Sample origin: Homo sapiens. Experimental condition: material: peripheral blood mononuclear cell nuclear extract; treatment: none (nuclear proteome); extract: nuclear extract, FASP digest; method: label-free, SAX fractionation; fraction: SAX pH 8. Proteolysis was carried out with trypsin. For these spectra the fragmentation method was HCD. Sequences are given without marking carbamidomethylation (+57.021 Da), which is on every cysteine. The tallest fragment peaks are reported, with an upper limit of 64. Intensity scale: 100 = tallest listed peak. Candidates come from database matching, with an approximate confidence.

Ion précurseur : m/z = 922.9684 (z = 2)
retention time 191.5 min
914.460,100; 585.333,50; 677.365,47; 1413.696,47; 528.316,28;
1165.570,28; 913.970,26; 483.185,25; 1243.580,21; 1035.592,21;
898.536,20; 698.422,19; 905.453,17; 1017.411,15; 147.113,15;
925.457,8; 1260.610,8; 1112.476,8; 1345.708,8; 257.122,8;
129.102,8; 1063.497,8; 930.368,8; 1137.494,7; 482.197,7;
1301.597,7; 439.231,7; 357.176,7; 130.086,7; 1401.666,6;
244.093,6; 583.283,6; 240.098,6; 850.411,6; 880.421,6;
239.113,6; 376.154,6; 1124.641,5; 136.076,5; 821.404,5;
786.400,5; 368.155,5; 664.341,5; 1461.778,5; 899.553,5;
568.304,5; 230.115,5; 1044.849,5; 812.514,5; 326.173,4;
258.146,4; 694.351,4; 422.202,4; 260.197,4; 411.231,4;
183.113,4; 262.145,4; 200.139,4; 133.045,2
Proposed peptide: QQQDYFHSILGPGNIK (99%)
Mods: none | Chemical formula: C83H125N23O25 | Theoretical neutral mass: 1843.9217 Da | Precursor mass error: +0.3 ppm | Backbone bonds with an ion: 9 of 15 | Protein: Ubiquitin carboxyl-terminal hydrolase 8 (USP8, P40818) | Protein positions: 81-96 | Protein's organism: Homo sapiens | Residues whose order the peaks leave open: Q3-D4, Y5-F6, S8-I9, P12-N14
Fragment assignments: 129.10 [y1-H2O], 130.09 [y1-NH3], 136.08 [immonium Y], 147.11 [y1], 239.11 [b2-H2O], 240.10 [b2-NH3], 244.09 [int(QD)], 257.12 [b2], 260.20 [y2], 368.16 [b3-NH3], 482.20 [b4-H2O], 483.19 [b4-NH3], 528.32 [y5], 568.30 [y6-NH3], 585.33 [y6], 698.42 [y7], 786.40 [y14-NH3++], 850.41 [y15-NH3++], 898.54 [y9], 913.97 [p-H2O++], 914.46 [p-NH3++], 930.37 [b7-NH3], 1017.41 [b8-NH3], 1035.59 [y10], 1243.58 [b10-NH3], 1260.61 [b10], 1345.71 [y12]